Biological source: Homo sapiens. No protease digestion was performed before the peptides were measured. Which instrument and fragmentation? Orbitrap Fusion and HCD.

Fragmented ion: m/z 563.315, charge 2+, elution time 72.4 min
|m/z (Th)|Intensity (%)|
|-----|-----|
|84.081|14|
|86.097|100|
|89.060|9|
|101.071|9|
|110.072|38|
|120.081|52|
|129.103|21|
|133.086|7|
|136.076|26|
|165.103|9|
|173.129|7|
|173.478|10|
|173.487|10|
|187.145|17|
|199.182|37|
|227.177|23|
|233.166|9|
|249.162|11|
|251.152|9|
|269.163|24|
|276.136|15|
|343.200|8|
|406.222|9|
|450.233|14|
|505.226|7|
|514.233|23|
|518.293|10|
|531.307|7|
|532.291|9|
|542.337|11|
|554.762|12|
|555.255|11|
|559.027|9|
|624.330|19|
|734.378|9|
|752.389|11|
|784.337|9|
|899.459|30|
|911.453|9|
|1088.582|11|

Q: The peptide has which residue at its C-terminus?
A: Leucine or isoleucine (L/I)

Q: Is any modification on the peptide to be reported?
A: No, nothing to report.

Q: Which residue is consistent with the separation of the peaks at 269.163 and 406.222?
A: Observed 137.059, residue mass 137.059, matched to histidine (H).

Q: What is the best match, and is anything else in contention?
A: LLFQFAHHL (0.99)

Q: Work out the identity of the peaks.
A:
86.097 L/I immonium
101.071 Q immonium
110.072 H immonium
120.081 F immonium
199.182 a2
227.177 b2
251.152 y2-H2O
269.163 y2
276.136 int. FQ
406.222 y3
450.233 y7++
624.330 y5
752.389 y6
899.459 y7

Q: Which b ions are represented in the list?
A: b2.

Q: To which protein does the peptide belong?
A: U3 small nucleolar RNA-associated protein 4 homolog (UTP4, Q969X6), residues 347 to 355.

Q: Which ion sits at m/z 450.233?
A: m/z 450.233: y7++, the last 7 residues (FQFAHHL), charge 2+.